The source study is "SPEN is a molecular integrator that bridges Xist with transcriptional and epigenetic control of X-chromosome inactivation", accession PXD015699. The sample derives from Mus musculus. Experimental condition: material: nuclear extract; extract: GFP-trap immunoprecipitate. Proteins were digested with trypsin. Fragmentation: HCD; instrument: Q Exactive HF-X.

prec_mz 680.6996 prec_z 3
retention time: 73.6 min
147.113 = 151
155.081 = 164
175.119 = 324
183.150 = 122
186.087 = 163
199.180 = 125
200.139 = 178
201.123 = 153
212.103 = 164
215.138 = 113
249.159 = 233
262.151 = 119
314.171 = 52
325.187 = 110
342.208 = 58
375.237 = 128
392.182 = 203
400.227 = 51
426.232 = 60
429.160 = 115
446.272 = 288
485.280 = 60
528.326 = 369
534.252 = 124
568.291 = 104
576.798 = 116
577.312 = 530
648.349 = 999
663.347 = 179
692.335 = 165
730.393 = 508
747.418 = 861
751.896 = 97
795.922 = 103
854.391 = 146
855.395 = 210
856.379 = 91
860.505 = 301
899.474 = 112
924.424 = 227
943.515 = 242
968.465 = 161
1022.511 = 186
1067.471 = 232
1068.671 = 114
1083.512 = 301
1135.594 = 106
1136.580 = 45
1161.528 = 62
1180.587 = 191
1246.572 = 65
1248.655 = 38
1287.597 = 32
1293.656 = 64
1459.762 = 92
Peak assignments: 175.119 is y1, 262.151 is y2, 375.237 is y3, 446.272 is y4, 577.312 is y5, 648.349 is y6, 747.418 is y7, 860.505 is y8, 342.208 is b3, 534.252 is b10(2+), 1180.587 is b11, 1293.656 is b12, 730.393 is y7-NH3, 325.187 is b3-NH3, 201.123 is int(LS), 426.232 is int(KPEA), 429.160 is int(PSED)
Plausible peptides: {"VNKPEAPSEDLLVAMALSR": 0.99}
Elemental formula: C88H150N24O29S | Backbone bonds with an ion: 10 of 18 | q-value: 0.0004 | Source protein: Structure-specific endonuclease subunit SLX4 (Slx4, Q6P1D7) | Protein positions: 236-254 | Order taken from the database: V1-K3, P4-D10